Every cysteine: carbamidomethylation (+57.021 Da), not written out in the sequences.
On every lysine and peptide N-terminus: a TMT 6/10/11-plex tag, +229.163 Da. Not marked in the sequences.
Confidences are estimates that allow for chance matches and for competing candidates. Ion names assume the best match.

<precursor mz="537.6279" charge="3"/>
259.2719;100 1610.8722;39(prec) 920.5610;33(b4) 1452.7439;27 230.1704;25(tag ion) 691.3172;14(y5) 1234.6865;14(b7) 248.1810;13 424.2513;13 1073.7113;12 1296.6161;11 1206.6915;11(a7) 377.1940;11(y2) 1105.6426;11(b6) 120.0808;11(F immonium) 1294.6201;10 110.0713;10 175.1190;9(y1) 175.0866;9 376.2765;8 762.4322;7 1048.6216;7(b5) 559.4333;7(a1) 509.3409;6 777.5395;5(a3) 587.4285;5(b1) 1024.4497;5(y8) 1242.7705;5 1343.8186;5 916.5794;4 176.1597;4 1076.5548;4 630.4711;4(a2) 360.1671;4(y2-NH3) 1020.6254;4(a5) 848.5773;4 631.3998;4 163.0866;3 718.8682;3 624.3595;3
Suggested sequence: KAFDQGEW(+15.99)R
Est. probability: 90%
PTMs: oxidation on W8
Formula: C67[13C]8H113N17[15N]2O20
Calculated mass: 1609.8618 Da
Protein match: Putative aldehyde dehydrogenase DhaS (dhaS, O34660)
Precursor neutral mass: 1609.862 Da

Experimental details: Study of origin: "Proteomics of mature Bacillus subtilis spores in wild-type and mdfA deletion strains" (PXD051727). The material is from Bacillus subtilis PY79. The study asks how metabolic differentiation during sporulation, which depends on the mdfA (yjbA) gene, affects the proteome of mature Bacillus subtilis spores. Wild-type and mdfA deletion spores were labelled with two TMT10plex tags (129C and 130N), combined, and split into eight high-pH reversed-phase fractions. The sample: strain: PY79; material: mature spores; extract: high pH reversed-phase peptide fraction; fraction: 5. Protease: trypsin. MS instrument: Orbitrap Fusion.